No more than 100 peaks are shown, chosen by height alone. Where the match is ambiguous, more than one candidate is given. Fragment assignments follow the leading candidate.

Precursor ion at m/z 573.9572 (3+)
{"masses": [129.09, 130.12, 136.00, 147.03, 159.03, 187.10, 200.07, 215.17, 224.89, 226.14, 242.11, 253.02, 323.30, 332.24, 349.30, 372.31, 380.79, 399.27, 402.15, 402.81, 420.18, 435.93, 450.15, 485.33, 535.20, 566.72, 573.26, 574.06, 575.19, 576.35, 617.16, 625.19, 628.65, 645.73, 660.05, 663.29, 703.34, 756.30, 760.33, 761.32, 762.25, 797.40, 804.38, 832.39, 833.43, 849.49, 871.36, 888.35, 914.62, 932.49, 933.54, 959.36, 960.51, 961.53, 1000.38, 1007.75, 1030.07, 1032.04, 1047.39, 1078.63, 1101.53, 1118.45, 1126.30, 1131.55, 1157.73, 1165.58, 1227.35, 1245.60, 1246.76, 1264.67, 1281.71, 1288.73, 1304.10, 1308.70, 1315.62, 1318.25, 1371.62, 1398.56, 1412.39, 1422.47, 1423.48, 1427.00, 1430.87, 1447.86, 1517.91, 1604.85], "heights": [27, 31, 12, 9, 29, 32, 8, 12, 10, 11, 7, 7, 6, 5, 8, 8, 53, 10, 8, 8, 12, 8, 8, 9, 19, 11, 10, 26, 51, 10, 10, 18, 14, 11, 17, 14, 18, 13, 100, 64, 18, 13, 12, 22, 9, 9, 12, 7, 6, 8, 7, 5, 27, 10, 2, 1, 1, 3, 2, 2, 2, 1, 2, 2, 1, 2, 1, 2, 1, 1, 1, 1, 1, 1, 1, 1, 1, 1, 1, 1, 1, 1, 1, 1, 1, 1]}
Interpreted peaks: 349.30 -> y3 +SSR; 420.18 -> y4 +A; 535.20 -> y5 +D; 663.29 -> y6 +Q; 760.33 -> y7 +P; 380.79 -> y7++; 888.35 -> y8 +Q; 959.36 -> y9 +A; 832.39 -> b7; 960.51 -> b8 +Q; 1371.62 -> b12; 402.15 -> y4-H2O; 871.36 -> y8-NH3; 253.02 -> b2-NH3; 129.09 -> a1; 242.11 -> a2; 159.03 -> W immonium; 833.43 -> b7 iso1; 961.53 -> b8 iso1
Candidates: {"RLASFWAQPQDASSR": "confident, 99%"}
Molecular formula: C75H114N24O23; Mass error: +0.5 ppm; Intensity explained: 40%; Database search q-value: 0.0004

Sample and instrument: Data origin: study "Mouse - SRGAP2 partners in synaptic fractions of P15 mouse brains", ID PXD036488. Taxonomy: Mus musculus. Digestion: trypsin. Instrument: Orbitrap Fusion; fragmentation: HCD. Expect fragment mass errors of up to 0.5 m/z.